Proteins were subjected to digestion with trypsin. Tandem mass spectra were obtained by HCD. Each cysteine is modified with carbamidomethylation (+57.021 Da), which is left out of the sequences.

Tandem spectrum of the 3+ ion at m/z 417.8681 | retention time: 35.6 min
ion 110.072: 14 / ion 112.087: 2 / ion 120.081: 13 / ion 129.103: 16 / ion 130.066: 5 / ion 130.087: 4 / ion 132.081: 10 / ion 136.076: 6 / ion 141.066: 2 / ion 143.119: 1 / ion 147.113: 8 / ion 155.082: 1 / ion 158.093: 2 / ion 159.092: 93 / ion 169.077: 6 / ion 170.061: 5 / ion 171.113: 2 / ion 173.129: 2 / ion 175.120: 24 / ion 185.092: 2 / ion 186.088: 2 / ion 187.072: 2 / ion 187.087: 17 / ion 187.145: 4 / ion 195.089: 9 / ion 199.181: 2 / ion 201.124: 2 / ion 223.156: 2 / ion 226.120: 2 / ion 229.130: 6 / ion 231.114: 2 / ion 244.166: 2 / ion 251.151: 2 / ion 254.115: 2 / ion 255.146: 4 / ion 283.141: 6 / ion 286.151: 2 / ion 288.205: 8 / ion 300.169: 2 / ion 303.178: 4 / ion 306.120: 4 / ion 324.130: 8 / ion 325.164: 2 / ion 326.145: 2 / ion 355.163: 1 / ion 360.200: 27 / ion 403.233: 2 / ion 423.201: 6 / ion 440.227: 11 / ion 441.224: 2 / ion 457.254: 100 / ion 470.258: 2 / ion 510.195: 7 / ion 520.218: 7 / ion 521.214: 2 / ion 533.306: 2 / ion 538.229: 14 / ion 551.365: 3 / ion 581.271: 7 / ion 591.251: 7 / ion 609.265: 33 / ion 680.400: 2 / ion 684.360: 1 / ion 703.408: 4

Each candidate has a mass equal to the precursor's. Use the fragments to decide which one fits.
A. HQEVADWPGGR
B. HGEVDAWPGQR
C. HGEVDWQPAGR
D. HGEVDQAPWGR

B, i.e. HGEVDAWPGQR.

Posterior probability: 99%
Ion assignments:
* 110.072 = immonium H
* 112.087 = immonium R-NH3
* 155.082 = PG internal
* 158.093 = y1-NH3
* 159.092 = immonium W
* 175.120 = y1
* 186.088 = GQ internal
* 187.072 = GE internal
* 195.089 = b2
* 229.130 = y4^2
* 283.141 = PGQ internal
* 286.151 = y2-NH3
* 303.178 = y2
* 306.120 = b3-H2O
* 324.130 = b3
* 360.200 = y3
* 423.201 = b4
* 440.227 = y4-NH3
* 457.254 = y4
* 520.218 = b5-H2O
* 538.229 = b5
* 581.271 = a6
* 591.251 = b6-H2O
* 609.265 = b6